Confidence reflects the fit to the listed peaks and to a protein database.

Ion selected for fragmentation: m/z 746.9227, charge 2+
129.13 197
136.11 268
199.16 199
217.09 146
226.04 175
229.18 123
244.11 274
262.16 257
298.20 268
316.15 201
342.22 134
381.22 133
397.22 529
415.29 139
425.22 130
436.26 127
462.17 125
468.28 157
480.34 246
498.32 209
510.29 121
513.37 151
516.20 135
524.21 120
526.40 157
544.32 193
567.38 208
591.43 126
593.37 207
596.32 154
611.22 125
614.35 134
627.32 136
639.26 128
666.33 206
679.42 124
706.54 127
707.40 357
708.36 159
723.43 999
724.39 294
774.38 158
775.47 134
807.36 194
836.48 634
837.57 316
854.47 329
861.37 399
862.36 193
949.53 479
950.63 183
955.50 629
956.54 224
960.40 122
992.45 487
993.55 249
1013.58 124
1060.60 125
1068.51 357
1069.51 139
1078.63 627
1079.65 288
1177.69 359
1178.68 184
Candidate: ESVVELIGVVSHPK (99%)
PTMs: none; Monoisotopic mass: 1491.8297 Da; Precursor mass error: +0.8 ppm; Bonds covered: 11 of 13; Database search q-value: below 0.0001; Neutral mass: 1491.831 Da; Order taken from the database: E1-S2, P13-K14
Identified fragments: y1-18 at 129.13 | b2-18 at 199.16 | b2 at 217.09 | y2 at 244.11 | b3-18 at 298.20 | b3 at 316.15 | y3 at 381.22 | b4-18 at 397.22 | b4 at 415.29 | y4 at 468.28 | a5 at 516.20 | b5 at 544.32 | y5 at 567.38 | y6 at 666.33 | y7 at 723.43 | y7 M+1 at 724.39 | y8 at 836.48 | y8 M+1 at 837.57 | y9 at 949.53 | y9 M+1 at 950.63 | y10-18 at 1060.60 | y10 at 1078.63 | y10 M+1 at 1079.65 | y11 at 1177.69 | y11 M+1 at 1178.68

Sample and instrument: The sample was prepared from Arabidopsis thaliana. Protein digestion was performed with trypsin. Source instrument: Orbitrap Fusion. Fragment masses are of low resolution, good to about 0.5 m/z.